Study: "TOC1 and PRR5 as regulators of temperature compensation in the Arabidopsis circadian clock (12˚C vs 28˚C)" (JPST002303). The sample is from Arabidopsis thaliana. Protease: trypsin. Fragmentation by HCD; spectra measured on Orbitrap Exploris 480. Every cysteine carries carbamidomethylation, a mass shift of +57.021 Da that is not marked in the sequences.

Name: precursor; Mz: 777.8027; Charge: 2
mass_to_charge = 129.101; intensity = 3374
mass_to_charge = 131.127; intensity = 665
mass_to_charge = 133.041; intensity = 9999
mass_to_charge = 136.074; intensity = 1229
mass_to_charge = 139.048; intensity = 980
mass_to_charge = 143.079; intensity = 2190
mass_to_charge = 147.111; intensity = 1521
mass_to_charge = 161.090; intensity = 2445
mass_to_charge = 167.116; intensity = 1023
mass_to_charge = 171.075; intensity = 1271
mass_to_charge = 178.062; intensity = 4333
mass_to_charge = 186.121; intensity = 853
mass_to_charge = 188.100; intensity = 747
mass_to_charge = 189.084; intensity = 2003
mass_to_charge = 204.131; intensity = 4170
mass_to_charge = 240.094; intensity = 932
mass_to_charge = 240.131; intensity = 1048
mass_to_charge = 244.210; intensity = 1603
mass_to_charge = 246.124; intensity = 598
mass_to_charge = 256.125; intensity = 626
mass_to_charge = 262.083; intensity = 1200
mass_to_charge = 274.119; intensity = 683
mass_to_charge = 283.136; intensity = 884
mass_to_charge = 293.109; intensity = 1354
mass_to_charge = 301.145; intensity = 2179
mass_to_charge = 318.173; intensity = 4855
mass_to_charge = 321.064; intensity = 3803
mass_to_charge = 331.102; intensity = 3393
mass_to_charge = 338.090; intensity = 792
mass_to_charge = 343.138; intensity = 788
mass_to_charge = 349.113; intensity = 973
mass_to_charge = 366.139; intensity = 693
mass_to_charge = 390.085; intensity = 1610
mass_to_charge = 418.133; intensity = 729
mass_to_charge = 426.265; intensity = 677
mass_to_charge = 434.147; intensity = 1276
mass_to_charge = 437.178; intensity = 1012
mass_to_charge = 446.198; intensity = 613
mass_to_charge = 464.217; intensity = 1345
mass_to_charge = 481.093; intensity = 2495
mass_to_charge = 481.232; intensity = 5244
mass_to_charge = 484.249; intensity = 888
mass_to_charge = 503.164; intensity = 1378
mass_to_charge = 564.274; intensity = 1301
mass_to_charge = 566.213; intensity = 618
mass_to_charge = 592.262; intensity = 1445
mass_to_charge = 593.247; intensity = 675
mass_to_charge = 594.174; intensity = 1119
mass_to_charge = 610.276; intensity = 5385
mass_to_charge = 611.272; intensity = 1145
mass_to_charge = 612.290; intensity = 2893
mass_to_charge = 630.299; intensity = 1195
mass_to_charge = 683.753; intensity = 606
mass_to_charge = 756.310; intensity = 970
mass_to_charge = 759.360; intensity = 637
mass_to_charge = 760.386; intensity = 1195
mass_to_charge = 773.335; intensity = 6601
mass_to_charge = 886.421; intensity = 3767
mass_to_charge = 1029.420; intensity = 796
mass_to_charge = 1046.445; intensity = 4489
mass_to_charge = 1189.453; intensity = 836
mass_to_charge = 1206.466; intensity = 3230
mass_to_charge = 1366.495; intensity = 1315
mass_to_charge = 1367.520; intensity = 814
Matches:
#1 STCCCLYEYNGK, 99%
Modified residues: only the fixed ones; Molecular formula: C63H95N17O23S3; Monoisotopic mass: 1553.5949 Da; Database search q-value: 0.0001; Precursor neutral mass: 1553.591 Da; Residues whose order the peaks leave open: S1-T2
Fragment matches: y1-H2O 129.101, Imm-C(cam) 133.041, Imm-Y 136.074, y1 147.111, a2 161.090, b2-H2O 171.075, y2-H2O 186.121, b2 189.084, y2 204.131, int CL-CO 246.124, int TC 262.083, int CL 274.119, int YE 293.109, y3-NH3 301.145, y3 318.173, int CC 321.064, b3-H2O 331.102, b3 349.113, int CCL 434.147, int CLY 437.178, int CCC 481.093, y4 481.232, y5-H2O 592.262, y5-NH3 593.247, int CCCL 594.174, y5 610.276, y10^2+ 683.753, y6-NH3 756.310, y6 773.335, y7 886.421, y8-NH3 1029.420, y8 1046.445, y9-NH3 1189.453, y9 1206.466, y10 1366.495